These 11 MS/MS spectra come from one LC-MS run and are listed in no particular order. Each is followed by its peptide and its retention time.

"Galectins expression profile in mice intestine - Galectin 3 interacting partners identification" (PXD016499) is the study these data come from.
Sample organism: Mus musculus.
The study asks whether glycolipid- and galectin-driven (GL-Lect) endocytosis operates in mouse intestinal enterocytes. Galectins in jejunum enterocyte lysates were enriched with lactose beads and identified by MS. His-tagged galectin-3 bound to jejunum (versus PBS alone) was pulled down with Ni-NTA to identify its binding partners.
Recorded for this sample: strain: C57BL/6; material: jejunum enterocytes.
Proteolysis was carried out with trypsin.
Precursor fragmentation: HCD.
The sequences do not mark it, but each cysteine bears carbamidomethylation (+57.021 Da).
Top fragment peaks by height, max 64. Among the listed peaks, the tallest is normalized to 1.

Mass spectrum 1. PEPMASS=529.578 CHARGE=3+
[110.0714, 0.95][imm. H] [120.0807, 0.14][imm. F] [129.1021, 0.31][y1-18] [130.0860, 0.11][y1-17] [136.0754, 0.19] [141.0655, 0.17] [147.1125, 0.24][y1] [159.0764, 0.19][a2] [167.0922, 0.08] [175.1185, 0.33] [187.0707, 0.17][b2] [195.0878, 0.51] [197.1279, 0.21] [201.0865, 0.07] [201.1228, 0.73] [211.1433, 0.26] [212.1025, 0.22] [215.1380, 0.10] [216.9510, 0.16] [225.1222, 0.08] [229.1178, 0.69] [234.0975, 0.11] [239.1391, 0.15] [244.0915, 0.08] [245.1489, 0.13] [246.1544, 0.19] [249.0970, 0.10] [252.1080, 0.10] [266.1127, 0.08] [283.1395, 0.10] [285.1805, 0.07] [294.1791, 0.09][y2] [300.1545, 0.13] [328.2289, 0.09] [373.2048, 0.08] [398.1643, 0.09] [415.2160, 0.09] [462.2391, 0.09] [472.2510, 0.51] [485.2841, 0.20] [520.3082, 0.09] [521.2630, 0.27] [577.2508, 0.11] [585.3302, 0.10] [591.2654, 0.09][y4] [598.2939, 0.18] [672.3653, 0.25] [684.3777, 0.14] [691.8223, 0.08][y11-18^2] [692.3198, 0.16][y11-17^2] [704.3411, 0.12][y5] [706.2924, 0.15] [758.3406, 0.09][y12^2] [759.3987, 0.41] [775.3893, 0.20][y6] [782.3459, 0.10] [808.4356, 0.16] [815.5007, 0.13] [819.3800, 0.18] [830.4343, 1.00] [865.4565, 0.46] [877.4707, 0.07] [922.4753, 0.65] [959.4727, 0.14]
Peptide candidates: {"ADQSCHLAICHFK": 0.99}
Looks chimeric with: VEASSLPEAR (2+), giving y1 175.1185, b2 229.1178, y2 246.1544, b3 300.1545, y4 472.2510, y5 585.3302, y6 672.3653, y7 759.3987, y8 830.4343, y9 959.4727
Recorded at 32.6 min

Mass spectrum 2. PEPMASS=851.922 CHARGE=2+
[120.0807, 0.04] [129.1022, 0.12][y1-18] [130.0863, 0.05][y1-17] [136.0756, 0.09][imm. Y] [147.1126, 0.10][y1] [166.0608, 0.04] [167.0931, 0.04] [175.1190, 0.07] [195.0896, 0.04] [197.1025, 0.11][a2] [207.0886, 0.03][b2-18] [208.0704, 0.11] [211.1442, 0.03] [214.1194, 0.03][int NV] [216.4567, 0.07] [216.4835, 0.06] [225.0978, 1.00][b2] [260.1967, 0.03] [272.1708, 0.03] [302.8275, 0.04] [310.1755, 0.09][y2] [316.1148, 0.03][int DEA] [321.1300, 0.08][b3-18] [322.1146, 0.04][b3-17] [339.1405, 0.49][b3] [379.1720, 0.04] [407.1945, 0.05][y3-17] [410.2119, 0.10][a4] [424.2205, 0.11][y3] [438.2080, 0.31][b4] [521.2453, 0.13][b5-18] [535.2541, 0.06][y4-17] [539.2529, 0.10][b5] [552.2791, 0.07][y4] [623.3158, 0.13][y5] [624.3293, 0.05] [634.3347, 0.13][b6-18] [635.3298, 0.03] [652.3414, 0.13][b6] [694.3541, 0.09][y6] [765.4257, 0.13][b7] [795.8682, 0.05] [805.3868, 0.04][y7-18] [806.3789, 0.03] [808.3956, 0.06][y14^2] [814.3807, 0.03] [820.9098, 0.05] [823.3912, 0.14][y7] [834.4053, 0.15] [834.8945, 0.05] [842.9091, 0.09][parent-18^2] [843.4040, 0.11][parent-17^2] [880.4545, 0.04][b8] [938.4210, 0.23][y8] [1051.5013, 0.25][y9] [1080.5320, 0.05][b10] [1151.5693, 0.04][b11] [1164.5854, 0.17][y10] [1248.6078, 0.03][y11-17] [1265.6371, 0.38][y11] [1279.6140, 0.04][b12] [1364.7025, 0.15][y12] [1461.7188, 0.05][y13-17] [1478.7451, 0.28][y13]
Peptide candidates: {"SHNVTLIDEAAQNYK": 0.99}
Recorded at 46.6 min

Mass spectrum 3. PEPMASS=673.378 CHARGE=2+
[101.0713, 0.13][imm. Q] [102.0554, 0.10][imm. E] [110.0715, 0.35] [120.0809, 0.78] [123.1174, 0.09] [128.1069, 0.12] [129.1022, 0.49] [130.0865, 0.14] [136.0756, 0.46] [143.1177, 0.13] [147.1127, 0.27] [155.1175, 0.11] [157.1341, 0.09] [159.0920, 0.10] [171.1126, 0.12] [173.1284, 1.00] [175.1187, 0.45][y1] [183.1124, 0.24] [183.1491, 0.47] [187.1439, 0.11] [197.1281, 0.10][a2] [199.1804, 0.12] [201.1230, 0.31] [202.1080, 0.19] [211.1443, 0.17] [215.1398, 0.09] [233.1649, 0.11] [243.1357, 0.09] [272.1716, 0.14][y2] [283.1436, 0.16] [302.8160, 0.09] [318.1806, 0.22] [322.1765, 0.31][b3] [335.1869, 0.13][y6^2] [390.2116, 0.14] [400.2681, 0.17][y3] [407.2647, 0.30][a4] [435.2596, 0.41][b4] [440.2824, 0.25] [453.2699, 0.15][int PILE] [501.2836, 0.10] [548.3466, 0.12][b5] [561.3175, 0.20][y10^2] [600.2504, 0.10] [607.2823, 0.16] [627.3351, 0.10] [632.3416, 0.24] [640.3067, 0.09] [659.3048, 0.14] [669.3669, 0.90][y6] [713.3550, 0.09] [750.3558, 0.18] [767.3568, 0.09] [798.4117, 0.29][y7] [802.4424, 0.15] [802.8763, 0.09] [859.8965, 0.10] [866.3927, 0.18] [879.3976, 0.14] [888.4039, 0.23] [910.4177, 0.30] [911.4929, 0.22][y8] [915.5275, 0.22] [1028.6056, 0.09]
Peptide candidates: {"[-17.0265]-QLPILEPGDKPR": 0.99}
Looks chimeric with: GLFIIDDKGVLR (2+), giving b2 171.1126, b3 318.1806, y7 802.4424, y8 915.5275, y9 1028.6056
Recorded at 69.8 min

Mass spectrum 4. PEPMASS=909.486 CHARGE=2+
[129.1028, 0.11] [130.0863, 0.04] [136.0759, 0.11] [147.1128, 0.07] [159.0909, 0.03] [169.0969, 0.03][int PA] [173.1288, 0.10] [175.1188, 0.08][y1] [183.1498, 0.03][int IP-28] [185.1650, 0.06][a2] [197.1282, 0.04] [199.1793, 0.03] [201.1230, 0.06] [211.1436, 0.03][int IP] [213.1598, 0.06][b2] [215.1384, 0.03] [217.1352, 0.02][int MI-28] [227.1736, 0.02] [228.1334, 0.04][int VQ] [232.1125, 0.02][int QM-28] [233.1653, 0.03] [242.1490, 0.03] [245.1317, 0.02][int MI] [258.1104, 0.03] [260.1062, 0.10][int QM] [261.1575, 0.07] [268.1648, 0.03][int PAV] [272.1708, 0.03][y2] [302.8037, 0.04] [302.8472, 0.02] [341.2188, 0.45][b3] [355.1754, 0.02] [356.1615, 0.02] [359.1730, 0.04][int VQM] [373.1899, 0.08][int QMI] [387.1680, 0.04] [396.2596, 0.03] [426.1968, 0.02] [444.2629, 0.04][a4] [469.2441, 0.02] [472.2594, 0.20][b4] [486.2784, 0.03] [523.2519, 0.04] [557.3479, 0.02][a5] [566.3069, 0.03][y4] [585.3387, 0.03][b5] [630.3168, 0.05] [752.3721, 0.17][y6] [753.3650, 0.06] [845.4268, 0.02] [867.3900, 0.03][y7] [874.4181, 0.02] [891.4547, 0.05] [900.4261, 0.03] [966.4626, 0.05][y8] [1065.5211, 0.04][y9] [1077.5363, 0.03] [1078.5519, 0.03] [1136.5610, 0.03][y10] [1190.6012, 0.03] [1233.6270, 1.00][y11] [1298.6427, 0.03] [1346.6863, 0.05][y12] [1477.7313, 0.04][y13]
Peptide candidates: {"LVQMIPAVVDGEFFPR": 0.99}
Recorded at 94.5 min

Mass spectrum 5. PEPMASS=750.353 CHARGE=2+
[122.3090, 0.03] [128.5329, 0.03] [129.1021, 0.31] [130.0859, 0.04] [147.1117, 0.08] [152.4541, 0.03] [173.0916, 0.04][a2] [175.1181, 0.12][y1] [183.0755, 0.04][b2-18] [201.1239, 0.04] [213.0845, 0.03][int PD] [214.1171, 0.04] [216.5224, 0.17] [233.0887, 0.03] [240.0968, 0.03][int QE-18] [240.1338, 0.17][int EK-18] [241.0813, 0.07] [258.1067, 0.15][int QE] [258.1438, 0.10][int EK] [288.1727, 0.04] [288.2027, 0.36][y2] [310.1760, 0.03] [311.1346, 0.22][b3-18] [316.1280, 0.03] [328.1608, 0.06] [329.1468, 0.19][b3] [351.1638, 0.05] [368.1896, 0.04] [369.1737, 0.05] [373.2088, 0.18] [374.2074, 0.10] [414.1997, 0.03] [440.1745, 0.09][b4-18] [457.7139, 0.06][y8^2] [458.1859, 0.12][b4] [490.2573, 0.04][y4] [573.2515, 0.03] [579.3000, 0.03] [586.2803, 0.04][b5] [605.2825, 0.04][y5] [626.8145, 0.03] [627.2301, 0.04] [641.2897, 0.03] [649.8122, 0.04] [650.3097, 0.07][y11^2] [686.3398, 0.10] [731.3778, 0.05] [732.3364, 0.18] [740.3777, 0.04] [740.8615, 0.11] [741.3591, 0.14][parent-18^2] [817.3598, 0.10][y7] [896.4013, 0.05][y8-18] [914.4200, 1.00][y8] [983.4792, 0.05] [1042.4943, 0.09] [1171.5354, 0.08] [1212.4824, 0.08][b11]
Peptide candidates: {"EAQEKPPDDSDLR": 0.99}
Recorded at 26.6 min

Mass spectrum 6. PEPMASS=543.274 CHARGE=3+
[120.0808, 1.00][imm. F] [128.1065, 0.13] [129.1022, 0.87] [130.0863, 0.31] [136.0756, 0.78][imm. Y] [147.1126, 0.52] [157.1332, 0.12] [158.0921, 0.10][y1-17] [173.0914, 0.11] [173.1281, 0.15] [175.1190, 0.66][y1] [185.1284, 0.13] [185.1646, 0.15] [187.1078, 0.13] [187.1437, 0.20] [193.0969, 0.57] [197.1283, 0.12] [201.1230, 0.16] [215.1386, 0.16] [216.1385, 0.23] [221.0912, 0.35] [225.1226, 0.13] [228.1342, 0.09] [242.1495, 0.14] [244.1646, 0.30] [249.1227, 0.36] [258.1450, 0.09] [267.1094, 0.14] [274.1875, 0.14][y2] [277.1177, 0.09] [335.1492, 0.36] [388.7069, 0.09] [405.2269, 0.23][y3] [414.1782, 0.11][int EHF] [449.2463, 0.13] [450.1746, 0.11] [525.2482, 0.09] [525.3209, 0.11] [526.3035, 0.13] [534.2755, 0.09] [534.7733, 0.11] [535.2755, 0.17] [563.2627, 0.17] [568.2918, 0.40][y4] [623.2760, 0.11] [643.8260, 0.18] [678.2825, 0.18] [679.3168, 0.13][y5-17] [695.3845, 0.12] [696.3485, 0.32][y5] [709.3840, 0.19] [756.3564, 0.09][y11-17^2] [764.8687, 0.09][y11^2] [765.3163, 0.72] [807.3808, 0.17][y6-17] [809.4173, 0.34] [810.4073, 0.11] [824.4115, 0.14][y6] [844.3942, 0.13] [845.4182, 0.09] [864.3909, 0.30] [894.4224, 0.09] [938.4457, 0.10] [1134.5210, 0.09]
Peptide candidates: {"VKEHFYQQYMVR": 0.99}
Looks chimeric with: GYVSDIDCR (2+), giving b2 221.0912, y2 335.1492, y3 450.1746, y4 563.2627, y5 678.2825, y6 765.3163, y7 864.3909
Recorded at 37.0 min

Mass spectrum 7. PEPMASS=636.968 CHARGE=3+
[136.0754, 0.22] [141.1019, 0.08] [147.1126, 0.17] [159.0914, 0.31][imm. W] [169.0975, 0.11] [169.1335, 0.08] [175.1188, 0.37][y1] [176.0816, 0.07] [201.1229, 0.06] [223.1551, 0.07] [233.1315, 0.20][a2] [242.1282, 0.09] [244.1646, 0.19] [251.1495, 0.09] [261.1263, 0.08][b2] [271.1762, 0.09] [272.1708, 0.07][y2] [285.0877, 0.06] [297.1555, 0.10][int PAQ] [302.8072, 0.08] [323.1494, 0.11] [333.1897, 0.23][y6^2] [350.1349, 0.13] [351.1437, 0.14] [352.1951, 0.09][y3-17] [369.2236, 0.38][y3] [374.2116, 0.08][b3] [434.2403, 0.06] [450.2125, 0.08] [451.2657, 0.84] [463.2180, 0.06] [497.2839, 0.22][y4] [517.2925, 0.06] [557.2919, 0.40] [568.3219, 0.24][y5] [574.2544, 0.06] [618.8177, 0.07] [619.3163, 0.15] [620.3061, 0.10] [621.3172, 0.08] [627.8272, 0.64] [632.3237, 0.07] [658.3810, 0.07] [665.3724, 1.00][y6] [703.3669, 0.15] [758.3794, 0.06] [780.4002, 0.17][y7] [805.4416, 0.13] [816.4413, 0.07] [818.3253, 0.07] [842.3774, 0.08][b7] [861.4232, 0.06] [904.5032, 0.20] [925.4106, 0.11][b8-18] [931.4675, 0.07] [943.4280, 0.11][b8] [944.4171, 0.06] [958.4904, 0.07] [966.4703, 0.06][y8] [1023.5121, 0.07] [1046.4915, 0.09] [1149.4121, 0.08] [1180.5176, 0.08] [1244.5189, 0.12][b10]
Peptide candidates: {"M[+15.9949]LIEHDSTWDPAQPPR": 0.99}
Recorded at 49.7 min

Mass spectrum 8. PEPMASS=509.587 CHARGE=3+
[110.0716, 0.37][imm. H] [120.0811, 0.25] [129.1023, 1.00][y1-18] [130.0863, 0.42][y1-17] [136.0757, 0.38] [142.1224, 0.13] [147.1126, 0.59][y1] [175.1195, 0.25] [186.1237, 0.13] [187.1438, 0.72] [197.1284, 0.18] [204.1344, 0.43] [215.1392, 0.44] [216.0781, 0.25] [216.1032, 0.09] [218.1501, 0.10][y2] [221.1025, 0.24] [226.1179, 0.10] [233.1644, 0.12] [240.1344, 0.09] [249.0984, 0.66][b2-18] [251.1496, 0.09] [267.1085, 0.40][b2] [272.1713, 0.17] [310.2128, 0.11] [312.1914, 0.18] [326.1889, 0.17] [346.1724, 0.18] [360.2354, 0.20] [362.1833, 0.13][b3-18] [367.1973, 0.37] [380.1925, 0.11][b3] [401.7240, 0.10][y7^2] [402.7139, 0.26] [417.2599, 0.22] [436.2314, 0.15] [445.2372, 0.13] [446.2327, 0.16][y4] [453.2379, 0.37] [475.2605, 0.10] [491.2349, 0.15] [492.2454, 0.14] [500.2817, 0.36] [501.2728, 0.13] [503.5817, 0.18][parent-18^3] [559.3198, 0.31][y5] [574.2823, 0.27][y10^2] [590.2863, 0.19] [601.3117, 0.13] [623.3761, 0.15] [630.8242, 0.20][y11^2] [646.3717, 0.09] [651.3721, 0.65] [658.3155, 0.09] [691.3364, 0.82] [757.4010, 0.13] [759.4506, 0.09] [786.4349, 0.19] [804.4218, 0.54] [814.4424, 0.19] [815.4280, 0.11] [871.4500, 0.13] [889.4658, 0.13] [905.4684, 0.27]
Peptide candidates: {"EHLTDEDKLNNAK": 0.99}
Recorded at 23.3 min

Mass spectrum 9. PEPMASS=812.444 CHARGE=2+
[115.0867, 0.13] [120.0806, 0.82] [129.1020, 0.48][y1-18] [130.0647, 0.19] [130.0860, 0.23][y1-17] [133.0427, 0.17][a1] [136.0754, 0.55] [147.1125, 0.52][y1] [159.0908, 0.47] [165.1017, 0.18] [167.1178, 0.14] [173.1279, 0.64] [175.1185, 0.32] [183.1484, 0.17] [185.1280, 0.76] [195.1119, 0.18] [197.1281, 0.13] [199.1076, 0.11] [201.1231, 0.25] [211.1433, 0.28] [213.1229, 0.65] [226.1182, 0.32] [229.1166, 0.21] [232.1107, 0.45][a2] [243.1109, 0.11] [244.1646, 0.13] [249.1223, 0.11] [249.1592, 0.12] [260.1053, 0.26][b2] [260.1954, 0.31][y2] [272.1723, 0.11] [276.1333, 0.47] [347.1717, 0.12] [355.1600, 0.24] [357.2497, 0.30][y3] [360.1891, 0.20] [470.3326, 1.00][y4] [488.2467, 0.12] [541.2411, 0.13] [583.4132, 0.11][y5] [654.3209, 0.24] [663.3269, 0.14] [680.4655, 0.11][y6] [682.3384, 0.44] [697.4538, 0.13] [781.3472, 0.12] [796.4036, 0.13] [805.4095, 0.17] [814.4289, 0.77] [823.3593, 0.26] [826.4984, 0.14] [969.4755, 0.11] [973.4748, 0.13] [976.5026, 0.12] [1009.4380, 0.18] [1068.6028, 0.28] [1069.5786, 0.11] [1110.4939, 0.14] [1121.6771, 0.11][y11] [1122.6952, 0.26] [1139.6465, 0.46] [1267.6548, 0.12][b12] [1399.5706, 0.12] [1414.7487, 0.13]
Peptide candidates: {"CVQDPSSGLPLLPLK": 0.99}
Recorded at 79.0 min

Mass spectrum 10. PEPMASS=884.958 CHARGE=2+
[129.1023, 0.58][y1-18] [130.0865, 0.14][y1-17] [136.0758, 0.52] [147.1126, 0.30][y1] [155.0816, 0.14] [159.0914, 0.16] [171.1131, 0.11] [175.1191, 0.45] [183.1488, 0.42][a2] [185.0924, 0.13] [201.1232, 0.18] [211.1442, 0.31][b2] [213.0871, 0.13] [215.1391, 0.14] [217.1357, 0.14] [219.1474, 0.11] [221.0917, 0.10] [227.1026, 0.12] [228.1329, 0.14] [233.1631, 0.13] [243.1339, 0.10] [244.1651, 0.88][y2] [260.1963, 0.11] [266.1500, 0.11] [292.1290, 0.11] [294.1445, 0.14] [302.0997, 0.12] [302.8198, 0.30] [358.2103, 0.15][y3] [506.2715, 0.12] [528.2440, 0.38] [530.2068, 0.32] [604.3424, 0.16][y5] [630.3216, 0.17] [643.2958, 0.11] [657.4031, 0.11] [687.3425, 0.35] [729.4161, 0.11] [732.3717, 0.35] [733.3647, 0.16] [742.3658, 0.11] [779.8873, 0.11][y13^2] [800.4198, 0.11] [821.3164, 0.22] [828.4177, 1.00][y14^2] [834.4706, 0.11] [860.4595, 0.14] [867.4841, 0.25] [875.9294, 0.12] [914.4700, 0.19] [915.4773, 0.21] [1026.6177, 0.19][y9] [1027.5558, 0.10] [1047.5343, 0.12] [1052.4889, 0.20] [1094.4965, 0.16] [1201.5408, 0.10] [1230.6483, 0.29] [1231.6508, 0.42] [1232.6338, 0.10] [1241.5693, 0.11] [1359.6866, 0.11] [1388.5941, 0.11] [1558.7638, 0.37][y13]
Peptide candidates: {"LPPDCCPLLVFVNPK": 0.99}
Recorded at 86.9 min

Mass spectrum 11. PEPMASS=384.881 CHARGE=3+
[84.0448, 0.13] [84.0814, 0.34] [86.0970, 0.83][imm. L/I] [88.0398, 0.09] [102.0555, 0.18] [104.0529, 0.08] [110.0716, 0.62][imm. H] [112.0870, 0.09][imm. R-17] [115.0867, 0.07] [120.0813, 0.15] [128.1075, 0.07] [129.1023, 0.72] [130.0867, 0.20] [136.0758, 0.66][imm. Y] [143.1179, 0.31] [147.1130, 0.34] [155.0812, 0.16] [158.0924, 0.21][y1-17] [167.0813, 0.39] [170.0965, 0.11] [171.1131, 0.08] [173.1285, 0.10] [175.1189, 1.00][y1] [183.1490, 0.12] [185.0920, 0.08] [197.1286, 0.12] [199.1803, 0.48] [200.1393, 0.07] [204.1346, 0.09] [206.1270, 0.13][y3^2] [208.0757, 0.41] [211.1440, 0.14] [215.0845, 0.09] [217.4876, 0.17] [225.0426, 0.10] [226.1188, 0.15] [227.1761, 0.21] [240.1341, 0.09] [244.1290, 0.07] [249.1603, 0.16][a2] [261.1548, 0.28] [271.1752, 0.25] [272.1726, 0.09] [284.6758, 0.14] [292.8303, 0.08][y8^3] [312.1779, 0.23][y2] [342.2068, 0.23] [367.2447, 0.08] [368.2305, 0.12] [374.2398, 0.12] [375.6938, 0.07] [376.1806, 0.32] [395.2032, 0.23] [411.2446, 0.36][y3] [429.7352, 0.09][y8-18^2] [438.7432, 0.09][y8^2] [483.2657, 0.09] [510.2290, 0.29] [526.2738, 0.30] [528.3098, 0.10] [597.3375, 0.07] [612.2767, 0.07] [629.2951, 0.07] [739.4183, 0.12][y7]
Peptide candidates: {"YIHSAGIVHR": 0.99}
Recorded at 22.9 min